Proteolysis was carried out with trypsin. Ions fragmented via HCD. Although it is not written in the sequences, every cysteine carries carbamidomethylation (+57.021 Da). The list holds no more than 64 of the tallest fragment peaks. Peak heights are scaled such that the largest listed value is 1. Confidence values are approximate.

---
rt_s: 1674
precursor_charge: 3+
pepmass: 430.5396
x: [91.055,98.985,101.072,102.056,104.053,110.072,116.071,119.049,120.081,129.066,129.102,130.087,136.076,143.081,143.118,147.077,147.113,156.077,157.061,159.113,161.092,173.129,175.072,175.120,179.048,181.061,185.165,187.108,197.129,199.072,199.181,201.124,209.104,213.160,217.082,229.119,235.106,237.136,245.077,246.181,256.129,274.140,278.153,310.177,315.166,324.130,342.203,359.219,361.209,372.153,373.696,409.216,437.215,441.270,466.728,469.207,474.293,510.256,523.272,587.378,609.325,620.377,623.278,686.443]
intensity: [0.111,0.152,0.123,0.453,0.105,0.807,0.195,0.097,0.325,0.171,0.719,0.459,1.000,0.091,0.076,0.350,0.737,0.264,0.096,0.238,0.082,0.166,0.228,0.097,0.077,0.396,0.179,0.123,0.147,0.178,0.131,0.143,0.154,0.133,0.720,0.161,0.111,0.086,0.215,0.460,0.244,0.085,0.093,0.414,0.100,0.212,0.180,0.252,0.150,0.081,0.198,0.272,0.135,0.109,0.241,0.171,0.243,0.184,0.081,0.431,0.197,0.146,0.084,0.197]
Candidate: DELDAHVAEYK - 99%
Mods: none
Elemental formula: C56H84N14O21
Precursor mass error: +2.7 ppm
Explained intensity: 49%
Backbone bonds with an ion: 8 of 10
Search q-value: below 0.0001
Precursor neutral mass: 1288.597 Da
Residues the ladder does not order: D1-E2, A8-E9
Assignments:
y1 147.11
y2 310.18
y4 510.26
y5 609.33
y6++ 373.70
y7++ 409.22
y8++ 466.73
y9++ 523.27
b2 245.08
y1-H2O 129.10
y1-NH3 130.09
y2-NH3++ 147.08
a2 217.08
internal DAH 324.13
internal LDAH 437.22
immonium E 102.06
immonium H 110.07
immonium Y 136.08